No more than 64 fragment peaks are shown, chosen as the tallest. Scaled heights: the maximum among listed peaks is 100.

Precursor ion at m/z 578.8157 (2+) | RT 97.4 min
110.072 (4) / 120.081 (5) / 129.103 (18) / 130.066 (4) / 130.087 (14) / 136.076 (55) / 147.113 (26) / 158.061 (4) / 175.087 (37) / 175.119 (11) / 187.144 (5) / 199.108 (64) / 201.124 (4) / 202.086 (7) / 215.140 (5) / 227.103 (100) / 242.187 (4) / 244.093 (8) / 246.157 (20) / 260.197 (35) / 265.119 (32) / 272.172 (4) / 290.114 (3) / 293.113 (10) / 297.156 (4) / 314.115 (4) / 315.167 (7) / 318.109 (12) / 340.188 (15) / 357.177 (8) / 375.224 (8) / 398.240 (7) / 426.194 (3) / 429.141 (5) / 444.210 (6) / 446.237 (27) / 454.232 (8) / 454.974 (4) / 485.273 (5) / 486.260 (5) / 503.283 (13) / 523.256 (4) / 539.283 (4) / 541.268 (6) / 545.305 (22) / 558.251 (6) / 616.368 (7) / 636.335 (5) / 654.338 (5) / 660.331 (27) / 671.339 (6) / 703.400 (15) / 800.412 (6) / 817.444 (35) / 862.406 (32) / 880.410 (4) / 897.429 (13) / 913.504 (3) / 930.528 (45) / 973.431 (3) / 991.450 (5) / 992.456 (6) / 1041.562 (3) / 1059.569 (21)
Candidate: PEINSIQDIK
Assignment confidence: 0.99
Mods: none
Precursor error: +2.8 ppm
Explained intensity: 58%
Protein match: Protein RRP5 homolog (PDCD11, Q14690)
Position in protein: 1313-1322
Assigned peaks:
129.103 y1-H2O
130.087 y1-NH3
147.113 y1
199.108 a2
201.124 internal SI
227.103 b2
242.187 y2-H2O
244.093 internal QD
260.197 y2
297.156 internal INS-H2O
315.167 internal INS
340.188 b3
357.177 internal EIN
375.224 y3
444.210 internal EINS
454.232 b4
485.273 y4-H2O
486.260 y4-NH3
503.283 y4
523.256 b5-H2O
541.268 b5
616.368 y5
636.335 b6-H2O
703.400 y6
800.412 y7-NH3
817.444 y7
880.410 b8-NH3
897.429 b8
913.504 y8-NH3
930.528 y8
1041.562 y9-H2O
1059.569 y9

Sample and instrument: The biological source of the sample is Homo sapiens. Conditions of this sample: strain: HEK293T; material: cells; method: Q Exactive, data-dependent MS/MS. Spectra were acquired by HCD fragmentation.